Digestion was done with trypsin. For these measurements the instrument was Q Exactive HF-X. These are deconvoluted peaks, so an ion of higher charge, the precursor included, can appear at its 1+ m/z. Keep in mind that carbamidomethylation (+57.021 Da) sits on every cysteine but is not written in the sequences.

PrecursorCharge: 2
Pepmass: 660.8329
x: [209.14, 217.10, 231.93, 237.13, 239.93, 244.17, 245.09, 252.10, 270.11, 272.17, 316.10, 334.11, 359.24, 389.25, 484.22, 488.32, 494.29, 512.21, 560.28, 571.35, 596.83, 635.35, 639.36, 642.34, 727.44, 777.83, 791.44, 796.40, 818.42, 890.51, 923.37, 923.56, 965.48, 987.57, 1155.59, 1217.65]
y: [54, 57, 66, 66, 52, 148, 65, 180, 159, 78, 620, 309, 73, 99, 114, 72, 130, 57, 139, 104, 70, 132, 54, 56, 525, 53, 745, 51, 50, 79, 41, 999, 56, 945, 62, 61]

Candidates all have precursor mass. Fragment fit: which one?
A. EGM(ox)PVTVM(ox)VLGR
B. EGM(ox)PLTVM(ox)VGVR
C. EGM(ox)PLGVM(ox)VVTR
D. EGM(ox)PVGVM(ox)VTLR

Final answer: D, EGM(ox)PVGVM(ox)VTLR.

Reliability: very high
Ions assigned: 217.10 (internal M(ox)P-CO); 245.09 (internal M(ox)P); 270.11 (b3-CH4SO); 316.10 (b3-H2O); 334.11 (b3); 389.25 (y3); 488.32 (y4); 494.29 (y9^2); 512.21 (b5-H2O); 571.35 (y5-CH4SO); 635.35 (y5); 727.44 (y7-CH4SO); 791.44 (y7); 890.51 (y8); 923.56 (y9-CH4SO); 987.57 (y9)